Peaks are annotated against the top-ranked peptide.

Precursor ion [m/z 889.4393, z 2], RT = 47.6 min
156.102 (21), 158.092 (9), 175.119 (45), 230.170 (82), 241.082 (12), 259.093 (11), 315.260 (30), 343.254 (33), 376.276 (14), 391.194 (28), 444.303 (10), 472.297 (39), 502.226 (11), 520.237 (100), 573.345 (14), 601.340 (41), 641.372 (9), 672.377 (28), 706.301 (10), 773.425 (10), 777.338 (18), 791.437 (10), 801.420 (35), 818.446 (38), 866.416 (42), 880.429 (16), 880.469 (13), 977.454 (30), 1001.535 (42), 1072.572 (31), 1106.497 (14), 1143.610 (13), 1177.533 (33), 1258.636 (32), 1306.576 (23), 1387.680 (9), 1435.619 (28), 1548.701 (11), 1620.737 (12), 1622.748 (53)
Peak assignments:
175.119  y1 +R
391.194  y3 +SE
520.237  y4 +E
706.301  y6 +AD
777.338  y7 +A
977.454  y8 +K(lac)
1106.497  y9 +E
1177.533  y10 +A
1306.576  y11 +E
1435.619  y12 +E
343.254  b1 +(tmt)-L
472.297  b2 +E
601.340  b3 +E
672.377  b4 +A
801.420  b5 +E
1001.535  b6 +K(lac)
1072.572  b7 +A
1143.610  b8 +A
1258.636  b9 +D
1387.680  b10 +E
158.092  y1-NH3
502.226  y4-H2O
315.260  a1
444.303  a2
573.345  a3
773.425  a5
880.429  p-H2O^2+
241.082  EE-H2O internal
259.093  EE internal
230.170  cleaved tag
Likeliest peptide: (tmt)-LEEAEK(lac)AADESER
P(correct): 75%
Could also be: something else (25%)

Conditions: The sample was taken from Mus musculus. Experimental condition: strain: C57BL/6J; material: quadriceps muscle; extract: TiO2 phosphopeptide enrichment (acetyl-lysine flow-through); sex: male; mixed groups: young, aged, aged + Corylin, pooled reference. Digested with trypsin. Instrument of acquisition: Orbitrap Fusion Lumos.